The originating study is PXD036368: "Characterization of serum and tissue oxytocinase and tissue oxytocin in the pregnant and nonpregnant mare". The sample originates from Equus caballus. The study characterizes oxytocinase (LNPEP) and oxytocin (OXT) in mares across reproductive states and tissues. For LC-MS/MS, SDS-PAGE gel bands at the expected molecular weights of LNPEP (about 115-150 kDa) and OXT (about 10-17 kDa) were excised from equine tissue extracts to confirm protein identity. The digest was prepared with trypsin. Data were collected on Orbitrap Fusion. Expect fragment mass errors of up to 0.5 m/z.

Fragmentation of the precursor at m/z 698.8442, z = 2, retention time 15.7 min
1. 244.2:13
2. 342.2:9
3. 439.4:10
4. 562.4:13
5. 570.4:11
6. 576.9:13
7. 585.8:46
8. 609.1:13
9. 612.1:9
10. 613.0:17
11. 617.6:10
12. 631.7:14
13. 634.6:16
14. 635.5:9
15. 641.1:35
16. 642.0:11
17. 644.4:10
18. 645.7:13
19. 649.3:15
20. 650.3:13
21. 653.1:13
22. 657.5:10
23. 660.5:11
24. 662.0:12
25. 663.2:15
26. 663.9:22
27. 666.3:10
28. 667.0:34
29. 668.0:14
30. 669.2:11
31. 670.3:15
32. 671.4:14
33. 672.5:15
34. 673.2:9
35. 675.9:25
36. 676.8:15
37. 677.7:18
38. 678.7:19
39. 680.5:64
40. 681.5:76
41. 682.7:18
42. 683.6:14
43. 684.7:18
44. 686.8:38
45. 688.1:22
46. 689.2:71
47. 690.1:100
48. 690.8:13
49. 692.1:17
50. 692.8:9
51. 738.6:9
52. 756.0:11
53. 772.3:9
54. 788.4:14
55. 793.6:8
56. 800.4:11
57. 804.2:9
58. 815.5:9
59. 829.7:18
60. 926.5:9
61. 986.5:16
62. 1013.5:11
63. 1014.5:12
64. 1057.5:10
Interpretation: LILATM(ox)ESM(ox)NGGK
ID confidence: 0.99
PTMs: oxidation on M6 and oxidation on M9
Precursor mass error: +0.0 ppm
Share of listed intensity explained: 17%
Bonds covered: 4 of 12
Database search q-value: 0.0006
What each peak is:
585.8 y11++
609.1 y6
690.1 prec-H2O++
788.4 b7
986.5 y9
1057.5 y10